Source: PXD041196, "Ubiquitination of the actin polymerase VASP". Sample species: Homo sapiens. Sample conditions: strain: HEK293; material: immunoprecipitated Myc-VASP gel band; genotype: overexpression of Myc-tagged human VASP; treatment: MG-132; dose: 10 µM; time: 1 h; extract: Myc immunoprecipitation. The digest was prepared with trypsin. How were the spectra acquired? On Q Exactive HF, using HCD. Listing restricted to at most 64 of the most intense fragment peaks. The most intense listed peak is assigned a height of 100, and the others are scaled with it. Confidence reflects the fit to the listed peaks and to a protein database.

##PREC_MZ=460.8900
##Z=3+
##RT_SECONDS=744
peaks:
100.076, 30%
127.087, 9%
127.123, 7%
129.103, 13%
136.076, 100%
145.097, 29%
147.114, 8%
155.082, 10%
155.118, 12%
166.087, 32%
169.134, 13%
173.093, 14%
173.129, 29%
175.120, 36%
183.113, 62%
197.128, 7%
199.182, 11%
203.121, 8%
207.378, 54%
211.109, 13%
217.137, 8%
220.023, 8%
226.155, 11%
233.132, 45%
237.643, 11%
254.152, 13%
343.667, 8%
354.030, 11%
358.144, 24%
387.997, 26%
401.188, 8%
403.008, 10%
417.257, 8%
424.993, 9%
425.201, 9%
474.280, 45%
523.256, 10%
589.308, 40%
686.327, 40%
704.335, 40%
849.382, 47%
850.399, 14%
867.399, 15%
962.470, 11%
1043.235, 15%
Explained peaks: -
Best candidate: unassigned